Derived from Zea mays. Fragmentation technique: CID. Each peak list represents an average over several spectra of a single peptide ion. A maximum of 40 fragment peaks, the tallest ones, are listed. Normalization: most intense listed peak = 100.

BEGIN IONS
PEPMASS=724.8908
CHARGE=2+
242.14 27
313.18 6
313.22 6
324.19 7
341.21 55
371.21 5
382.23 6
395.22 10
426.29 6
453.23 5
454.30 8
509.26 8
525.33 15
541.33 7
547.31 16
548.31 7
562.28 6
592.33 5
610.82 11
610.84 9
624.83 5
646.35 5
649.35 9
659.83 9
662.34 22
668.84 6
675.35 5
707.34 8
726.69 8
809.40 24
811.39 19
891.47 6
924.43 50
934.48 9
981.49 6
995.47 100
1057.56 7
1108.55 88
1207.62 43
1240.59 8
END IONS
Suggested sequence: LQVIADFDGTLTR (99%)
Chemical formula: C64H105N17O21; Monoisotopic mass: 1447.7671 Da; Explained intensity: 72%; Bonds covered: 7 of 12; Residues whose order the peaks leave open: L1-Q2, G9-R13
Annotation: y5 (547.31), y6 (662.34), y7 (809.40), y8 (924.43), y9 (995.47), y10 (1108.55), y11 (1207.62), b2 (242.14), b3 (341.21), b4 (454.30), b5 (525.33), y12-17^2 (659.83), b3-17 (324.19), a3 (313.22), y5 iso1 (548.31)